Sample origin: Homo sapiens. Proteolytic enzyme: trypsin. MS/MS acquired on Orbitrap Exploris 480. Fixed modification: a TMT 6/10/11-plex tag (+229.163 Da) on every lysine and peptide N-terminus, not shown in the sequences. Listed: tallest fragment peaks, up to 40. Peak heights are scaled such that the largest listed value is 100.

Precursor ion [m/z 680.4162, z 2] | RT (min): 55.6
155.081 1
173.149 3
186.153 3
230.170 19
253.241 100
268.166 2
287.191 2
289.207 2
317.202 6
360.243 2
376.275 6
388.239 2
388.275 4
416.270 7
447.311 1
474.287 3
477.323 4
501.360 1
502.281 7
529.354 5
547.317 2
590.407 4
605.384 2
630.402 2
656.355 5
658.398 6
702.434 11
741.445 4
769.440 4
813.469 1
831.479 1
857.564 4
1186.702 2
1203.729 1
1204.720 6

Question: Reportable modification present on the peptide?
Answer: No, there is none to report.

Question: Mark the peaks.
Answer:
376.275,y1 +K
447.311,y2 +A
605.384,y4 +GT
702.434,y5 +P
831.479,y6 +E
317.202,b1 +S
416.270,b2 +V
529.354,b3 +L
658.398,b4 +E
813.469,y6-H2O
289.207,a1
388.275,a2
501.360,a3
630.402,a4
230.170,cleaved tag

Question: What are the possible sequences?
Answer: SVLEPGTAK (confidence 99%)

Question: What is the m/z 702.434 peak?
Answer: m/z 702.434: y5, the last 5 residues (PGTAK), charge 1+.

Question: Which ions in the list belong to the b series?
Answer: b1, b2, b3 and b4.

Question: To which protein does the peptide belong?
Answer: C2 domain-containing protein 2 (C2CD2, Q9Y426), residues 612 to 620.

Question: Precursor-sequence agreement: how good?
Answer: The theoretical m/z is 680.4160, which gives an error of +0.2 ppm.